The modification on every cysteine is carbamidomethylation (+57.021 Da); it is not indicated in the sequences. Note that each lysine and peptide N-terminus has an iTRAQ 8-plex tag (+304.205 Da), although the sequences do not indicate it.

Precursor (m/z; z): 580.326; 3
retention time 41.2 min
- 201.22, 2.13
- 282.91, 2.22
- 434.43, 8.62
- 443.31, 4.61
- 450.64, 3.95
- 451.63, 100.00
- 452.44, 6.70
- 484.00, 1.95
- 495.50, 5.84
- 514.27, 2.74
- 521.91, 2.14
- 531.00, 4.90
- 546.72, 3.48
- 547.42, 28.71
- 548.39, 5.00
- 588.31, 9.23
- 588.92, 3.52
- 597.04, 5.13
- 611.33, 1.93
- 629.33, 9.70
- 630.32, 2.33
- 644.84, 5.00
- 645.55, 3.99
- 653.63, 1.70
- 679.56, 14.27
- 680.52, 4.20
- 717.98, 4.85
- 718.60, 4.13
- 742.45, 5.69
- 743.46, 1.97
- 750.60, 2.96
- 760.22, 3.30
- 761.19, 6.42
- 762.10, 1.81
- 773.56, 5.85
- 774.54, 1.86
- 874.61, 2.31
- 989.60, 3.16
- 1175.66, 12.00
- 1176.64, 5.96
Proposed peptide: ELPETDADLK, probability 99%
Mods: only the fixed ones | Calculated monoisotopic mass: 1737.9610 Da | Backbone bonds with an ion: 7 of 9 | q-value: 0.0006 | Measured neutral mass: 1737.956 Da | Order not shown by the fragments: E1-L2, P3-E4
Peak assignments: 282.91 is y2^2; 434.43 is b1 or y1-17; 451.63 is y1; 452.44 is y1 13C; 495.50 is b6^2; 521.91 is b7-18^2; 531.00 is b7^2; 547.42 is b2; 588.31 is b8^2 or y8-18^2; 597.04 is y8^2; 679.56 is y3; 680.52 is y3 13C; 750.60 is y4; 773.56 is b4; 774.54 is b4 13C; 874.61 is b5; 989.60 is b6; 1175.66 is b8; 1176.64 is b8 13C

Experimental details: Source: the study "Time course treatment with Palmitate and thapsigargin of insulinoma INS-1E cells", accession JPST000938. The sample was obtained from Rattus rattus. Conditions of this sample: material: INS-1E insulinoma cells; strain: INS-1E. The proteins had been digested by trypsin. Fragmentation: CID; instrument: LTQ Orbitrap Velos. MS2 resolution: low (0.5 m/z tolerance).